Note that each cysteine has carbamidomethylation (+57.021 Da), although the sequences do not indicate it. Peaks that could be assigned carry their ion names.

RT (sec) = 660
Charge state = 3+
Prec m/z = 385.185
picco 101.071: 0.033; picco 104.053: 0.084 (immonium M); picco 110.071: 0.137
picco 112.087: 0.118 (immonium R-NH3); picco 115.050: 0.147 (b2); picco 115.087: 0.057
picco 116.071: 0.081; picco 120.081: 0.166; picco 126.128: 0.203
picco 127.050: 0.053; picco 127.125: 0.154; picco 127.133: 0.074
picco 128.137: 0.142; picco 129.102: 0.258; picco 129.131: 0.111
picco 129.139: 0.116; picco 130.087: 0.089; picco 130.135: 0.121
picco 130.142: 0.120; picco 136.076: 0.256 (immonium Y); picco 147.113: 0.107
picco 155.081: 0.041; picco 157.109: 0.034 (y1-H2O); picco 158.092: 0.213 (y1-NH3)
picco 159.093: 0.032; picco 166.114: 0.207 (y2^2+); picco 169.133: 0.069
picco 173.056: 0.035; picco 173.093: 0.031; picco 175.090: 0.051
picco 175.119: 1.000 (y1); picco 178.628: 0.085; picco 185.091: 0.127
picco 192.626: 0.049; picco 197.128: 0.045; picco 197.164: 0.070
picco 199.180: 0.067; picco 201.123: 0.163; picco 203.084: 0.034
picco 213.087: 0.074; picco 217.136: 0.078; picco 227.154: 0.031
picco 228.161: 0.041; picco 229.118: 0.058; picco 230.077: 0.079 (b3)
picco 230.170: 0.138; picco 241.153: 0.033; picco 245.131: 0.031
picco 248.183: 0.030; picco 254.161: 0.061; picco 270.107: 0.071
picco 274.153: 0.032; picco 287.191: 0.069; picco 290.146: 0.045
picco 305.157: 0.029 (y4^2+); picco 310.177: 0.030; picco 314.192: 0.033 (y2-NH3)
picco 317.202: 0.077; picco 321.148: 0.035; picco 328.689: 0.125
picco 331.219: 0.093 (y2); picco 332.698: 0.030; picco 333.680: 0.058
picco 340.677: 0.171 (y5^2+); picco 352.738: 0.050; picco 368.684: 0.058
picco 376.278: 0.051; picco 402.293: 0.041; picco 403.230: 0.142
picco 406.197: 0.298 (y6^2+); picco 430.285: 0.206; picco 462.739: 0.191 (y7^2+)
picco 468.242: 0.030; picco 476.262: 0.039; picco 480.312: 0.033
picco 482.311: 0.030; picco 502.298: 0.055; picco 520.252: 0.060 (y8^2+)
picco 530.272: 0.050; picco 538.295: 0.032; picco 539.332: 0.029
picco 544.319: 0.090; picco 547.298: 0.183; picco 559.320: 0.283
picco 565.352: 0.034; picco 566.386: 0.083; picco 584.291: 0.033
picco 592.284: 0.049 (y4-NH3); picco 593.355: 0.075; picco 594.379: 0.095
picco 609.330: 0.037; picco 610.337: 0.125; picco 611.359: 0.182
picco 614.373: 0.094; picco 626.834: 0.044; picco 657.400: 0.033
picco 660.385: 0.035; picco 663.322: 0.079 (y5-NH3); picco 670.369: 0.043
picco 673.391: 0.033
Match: GGDLMAYDRR
Confidence: 0.99
Elemental formula: C47H76N16O16S; Matched intensity: 33%; Cleavages seen: 7 of 9; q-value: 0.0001; Protein: Heterogeneous nuclear ribonucleoprotein K (HNRNPK, P61978); Location: 317-326; Species: Homo sapiens; Neutral mass: 1152.533 Da; Order not fixed by the main ion series: Y7-D8

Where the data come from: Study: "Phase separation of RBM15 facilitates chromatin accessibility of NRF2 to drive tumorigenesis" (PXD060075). Material from Homo sapiens was analysed. The sample: extract: immunoprecipitate, in-gel digest. Digestion protease: trypsin. Spectra were recorded on Q Exactive using HCD fragmentation.